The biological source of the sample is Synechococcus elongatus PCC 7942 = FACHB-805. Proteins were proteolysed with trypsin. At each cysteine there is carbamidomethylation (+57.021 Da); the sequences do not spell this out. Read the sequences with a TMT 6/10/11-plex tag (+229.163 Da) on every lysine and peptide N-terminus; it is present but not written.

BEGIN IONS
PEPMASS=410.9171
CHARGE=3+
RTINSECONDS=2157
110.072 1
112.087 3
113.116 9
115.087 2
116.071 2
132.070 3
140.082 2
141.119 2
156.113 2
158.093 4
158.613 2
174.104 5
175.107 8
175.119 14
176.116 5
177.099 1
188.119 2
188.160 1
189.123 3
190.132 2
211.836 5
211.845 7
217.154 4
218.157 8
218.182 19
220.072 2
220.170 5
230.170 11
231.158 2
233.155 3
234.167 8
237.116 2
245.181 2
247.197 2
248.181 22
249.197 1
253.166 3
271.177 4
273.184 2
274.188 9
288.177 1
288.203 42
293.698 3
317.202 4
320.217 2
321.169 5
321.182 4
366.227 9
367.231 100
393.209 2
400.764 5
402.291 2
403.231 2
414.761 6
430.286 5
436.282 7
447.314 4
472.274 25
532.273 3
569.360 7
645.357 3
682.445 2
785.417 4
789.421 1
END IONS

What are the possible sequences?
{"SLRLEDIR": "secure, 99%"}

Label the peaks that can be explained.
112.087,R-NH3 immonium
158.093,y1-NH3
175.119,y1
230.170,whole tag
271.177,y2-NH3
288.203,y2
293.698,b3²⁺
317.202,b1
402.291,a2
403.231,y3
414.761,b5²⁺
430.286,b2
472.274,b6²⁺
532.273,y4
569.360,b3-NH3
645.357,y5
682.445,b4-NH3